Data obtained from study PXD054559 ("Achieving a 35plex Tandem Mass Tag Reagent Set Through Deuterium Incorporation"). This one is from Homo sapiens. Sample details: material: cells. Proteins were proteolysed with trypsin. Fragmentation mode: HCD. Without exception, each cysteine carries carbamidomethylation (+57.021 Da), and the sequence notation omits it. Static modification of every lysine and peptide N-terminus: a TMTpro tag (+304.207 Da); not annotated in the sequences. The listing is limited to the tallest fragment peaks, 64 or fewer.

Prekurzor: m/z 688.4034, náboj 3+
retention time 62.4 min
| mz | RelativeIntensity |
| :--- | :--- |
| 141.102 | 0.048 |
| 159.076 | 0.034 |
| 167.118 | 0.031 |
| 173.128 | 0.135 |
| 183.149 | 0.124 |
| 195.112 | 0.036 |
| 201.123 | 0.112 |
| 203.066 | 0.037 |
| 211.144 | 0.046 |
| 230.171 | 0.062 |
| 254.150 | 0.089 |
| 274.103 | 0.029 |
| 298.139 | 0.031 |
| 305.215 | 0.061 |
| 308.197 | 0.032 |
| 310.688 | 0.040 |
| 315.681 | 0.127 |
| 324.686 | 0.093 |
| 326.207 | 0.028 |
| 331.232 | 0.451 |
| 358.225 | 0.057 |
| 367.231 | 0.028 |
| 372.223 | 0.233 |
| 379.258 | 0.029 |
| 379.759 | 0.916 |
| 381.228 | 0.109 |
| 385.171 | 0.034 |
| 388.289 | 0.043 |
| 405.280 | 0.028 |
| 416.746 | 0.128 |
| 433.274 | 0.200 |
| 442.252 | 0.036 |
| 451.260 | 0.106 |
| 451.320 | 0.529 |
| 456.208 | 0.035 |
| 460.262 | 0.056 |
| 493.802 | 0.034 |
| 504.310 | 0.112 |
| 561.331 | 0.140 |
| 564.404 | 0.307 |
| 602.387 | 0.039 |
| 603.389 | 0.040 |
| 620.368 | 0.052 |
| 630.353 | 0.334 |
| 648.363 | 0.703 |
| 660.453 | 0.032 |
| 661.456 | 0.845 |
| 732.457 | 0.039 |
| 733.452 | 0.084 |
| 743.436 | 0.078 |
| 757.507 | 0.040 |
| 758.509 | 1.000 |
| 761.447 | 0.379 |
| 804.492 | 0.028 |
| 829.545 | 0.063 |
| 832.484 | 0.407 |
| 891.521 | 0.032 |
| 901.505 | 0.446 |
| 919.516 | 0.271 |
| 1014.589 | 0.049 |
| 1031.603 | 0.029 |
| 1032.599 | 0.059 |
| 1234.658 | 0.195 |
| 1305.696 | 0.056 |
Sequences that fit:
1) QAGSLASLSDAPPLK | 99%
PTMs: only the fixed ones
Theoretical neutral mass: 2062.1920 Da
Error: -1.7 ppm
Bonds covered: 13 of 14
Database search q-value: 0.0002
Protein match: Centrosomal protein 43 (CEP43, O95684)
Protein positions: 276-290
Species: Homo sapiens
Order not shown by the fragments: S9-D10
Fragment annotation: 159.08 (internal AS), 167.12 (internal PP-CO), 173.13 (internal SL-CO), 183.15 (internal PL-CO), 195.11 (internal PP), 201.12 (internal SL), 203.07 (internal SD), 211.14 (internal PL), 274.10 (internal SDA), 305.22 (cleaved tag), 308.20 (internal PPL), 331.23 (y3^2), 379.76 (y4^2), 405.28 (a1), 433.27 (b1), 451.32 (y1), 504.31 (b2), 561.33 (b3), 564.40 (y2), 620.37 (a4), 630.35 (b4-H2O), 648.36 (b4), 661.46 (y3), 733.45 (a5), 743.44 (b5-H2O), 758.51 (y4), 761.45 (b5), 804.49 (a6), 829.55 (y5), 832.48 (b6), 891.52 (a7), 901.51 (b7-H2O), 919.52 (b7), 1014.59 (b8-H2O), 1031.60 (y7), 1032.60 (b8), 1234.66 (b10), 1305.70 (b11)